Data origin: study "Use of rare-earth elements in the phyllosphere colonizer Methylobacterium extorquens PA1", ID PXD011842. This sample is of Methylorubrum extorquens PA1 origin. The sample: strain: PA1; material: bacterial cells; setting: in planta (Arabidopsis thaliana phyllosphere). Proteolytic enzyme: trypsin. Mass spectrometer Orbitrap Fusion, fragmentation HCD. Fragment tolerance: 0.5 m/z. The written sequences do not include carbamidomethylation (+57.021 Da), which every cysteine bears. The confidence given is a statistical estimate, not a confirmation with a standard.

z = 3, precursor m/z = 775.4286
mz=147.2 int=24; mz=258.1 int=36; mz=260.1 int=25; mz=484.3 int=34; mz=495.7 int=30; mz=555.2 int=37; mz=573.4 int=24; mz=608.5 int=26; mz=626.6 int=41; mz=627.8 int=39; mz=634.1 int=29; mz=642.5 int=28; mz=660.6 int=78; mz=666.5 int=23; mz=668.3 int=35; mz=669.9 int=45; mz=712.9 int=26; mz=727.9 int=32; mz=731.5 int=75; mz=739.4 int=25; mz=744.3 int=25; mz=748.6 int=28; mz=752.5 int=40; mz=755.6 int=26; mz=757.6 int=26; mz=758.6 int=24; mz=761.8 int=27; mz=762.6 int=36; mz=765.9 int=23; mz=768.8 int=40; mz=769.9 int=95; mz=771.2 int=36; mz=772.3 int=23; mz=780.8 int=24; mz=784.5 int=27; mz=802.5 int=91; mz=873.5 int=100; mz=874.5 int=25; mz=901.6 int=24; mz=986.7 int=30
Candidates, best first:
1) TLGQLIGTPEAGEALAAASEAILK [fairly high]
Formula: C102H174N26O35; Matched intensity: 41%; Protein match: Putative ABC transporter, periplasmic protein putative iron transporter (TK0001_1685, A0A2N9ALQ1); Measured neutral mass: 2323.264 Da; Residues whose order the peaks leave open: T1-I6, G7-T8, P9-A14, E20-L23
Annotated peaks:
mz=147.2 int=24 = y_1; mz=258.1 int=36 = unknown; mz=260.1 int=25 = unknown; mz=484.3 int=34 = unknown; mz=495.7 int=30 = unknown; mz=555.2 int=37 = unknown; mz=573.4 int=24 = y_5; mz=608.5 int=26 = unknown; mz=626.6 int=41 = b_6; mz=627.8 int=39 = unknown; mz=634.1 int=29 = unknown; mz=642.5 int=28 = y_6-H2O; mz=660.6 int=78 = y_6; mz=666.5 int=23 = b_7-NH3; mz=668.3 int=35 = unknown; mz=669.9 int=45 = b_14++; mz=712.9 int=26 = unknown; mz=727.9 int=32 = unknown; mz=731.5 int=75 = y_7; mz=739.4 int=25 = unknown; mz=744.3 int=25 = unknown; mz=748.6 int=28 = unknown; mz=752.5 int=40 = unknown; mz=755.6 int=26 = unknown; mz=757.6 int=26 = unknown; mz=758.6 int=24 = unknown; mz=761.8 int=27 = unknown; mz=762.6 int=36 = unknown; mz=765.9 int=23 = unknown; mz=768.8 int=40 = unknown; mz=769.9 int=95 = unknown; mz=771.2 int=36 = unknown; mz=772.3 int=23 = unknown; mz=780.8 int=24 = unknown; mz=784.5 int=27 = b_8; mz=802.5 int=91 = y_8; mz=873.5 int=100 = y_9; mz=874.5 int=25 = y_9 M+1; mz=901.6 int=24 = unknown; mz=986.7 int=30 = y_10